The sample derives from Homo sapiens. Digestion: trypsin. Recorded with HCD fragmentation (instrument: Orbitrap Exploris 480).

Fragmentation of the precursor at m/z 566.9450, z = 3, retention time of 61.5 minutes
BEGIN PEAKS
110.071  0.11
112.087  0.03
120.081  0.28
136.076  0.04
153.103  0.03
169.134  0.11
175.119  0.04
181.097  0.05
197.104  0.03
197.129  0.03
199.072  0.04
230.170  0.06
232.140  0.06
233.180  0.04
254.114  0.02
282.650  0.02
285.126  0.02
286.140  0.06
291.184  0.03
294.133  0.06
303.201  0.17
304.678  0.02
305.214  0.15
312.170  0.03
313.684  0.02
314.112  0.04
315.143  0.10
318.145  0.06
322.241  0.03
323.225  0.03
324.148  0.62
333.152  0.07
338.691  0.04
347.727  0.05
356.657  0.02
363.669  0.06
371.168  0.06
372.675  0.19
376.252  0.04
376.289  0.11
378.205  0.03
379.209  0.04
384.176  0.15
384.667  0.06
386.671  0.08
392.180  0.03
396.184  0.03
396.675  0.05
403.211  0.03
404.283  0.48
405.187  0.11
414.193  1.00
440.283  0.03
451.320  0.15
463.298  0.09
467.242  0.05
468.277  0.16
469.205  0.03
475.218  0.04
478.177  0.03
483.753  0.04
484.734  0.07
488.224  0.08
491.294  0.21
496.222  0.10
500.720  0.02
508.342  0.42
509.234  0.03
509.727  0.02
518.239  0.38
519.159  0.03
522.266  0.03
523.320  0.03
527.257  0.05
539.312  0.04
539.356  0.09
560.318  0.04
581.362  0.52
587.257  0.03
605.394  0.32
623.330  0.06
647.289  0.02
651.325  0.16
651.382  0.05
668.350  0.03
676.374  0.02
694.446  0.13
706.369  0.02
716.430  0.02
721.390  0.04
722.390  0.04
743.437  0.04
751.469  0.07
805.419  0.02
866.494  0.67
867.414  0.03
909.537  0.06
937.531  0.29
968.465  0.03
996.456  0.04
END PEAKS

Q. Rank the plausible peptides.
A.
#1 [TMTpro]-WC[Carbamidomethyl]FS[Phospho]EPGK[TMTpro] (confidence 0.99)

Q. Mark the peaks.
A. y1 451.32; y2 508.34; y3 605.39; y3++ 303.20; b1 491.29; b2 651.33; y4-H2O 716.43; b4-H3PO4 867.41; b5-H3PO4 996.46; a1 463.30; a2 623.33; immonium F 120.08; intact tag 305.21

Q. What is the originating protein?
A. Protein Shroom1 (SHROOM1, Q2M3G4), residues 221 to 228.

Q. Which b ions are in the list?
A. b1 and b2.